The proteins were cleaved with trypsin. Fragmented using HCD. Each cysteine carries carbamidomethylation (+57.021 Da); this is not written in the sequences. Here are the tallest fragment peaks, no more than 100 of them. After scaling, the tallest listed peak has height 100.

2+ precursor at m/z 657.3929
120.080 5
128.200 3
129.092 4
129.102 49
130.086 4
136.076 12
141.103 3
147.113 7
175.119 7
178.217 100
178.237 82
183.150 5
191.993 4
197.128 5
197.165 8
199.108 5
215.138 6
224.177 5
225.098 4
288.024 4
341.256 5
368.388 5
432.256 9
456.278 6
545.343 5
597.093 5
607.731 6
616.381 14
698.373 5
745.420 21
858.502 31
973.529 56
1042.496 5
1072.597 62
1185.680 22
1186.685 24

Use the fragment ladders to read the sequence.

The precursor m/z of 657.3929 at charge 2+ translates to a neutral mass of 1312.771 Da.

For the y series, read from the C-terminus and start from water plus a proton (19.018):
y1 175.119: +156.101 = R
y? 432.256: +257.137 = possibly E + K, or R + T
y? 545.343: +113.087 = L/I
y? 616.381: +71.038 = A
y? 745.420: +129.039 = E
y? 858.502: +113.082 = L/I
y? 973.529: +115.027 = D
y? 1072.597: +99.068 = V
y? 1185.680: +113.083 = L/I
Taking the last y ion from MH+ leaves 128.10 = K

b ions, from the N-terminus, starting at a proton (1.007):
b? 341.256: +340.249 = a gap that this step does not resolve
b? 456.278: +115.022 = D

Putting the steps together: KLVDLEAL[gap 257.137]R. This is not a full sequence. L is written for L/I.

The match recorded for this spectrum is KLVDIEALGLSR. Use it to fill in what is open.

257.137: GLS, 257.138 by calculation
Peptide mass: 1312.771 Da (calculated).

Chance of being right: 0.99
Fragment matches:
175.119	y1
224.177	b2-H2O
341.256	b3
432.256	y4
456.278	b4
545.343	y5
616.381	y6
745.420	y7
858.502	y8
973.529	y9
1072.597	y10
1185.680	y11
1186.685	y11+i